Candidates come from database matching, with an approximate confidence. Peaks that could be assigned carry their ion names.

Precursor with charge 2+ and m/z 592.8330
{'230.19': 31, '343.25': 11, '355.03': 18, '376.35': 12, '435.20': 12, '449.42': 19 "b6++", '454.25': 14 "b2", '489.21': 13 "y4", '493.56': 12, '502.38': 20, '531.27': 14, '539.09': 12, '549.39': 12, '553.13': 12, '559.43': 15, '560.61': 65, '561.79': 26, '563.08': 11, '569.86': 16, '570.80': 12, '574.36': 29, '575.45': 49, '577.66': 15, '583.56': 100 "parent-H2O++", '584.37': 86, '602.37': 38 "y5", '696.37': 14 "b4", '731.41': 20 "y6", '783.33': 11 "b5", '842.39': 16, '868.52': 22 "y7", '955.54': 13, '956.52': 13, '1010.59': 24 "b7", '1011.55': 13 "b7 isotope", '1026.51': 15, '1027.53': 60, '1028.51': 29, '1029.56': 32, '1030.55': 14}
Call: [+229.1629]-SHELSNLR - 99%
Modified residues: a TMT 6/10/11-plex tag on the N-terminus | Precursor mass error: +0.2 ppm | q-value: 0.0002 | Protein: Golgin subfamily A member 5 (GOLGA5, Q8TBA6)

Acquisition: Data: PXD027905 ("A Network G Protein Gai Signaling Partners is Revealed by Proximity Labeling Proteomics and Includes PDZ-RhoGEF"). Sample: Homo sapiens. Protein cleavage by trypsin. Spectra from Orbitrap Fusion, fragmentation method CID. Low-resolution MS/MS; allow 0.5 m/z on fragment masses.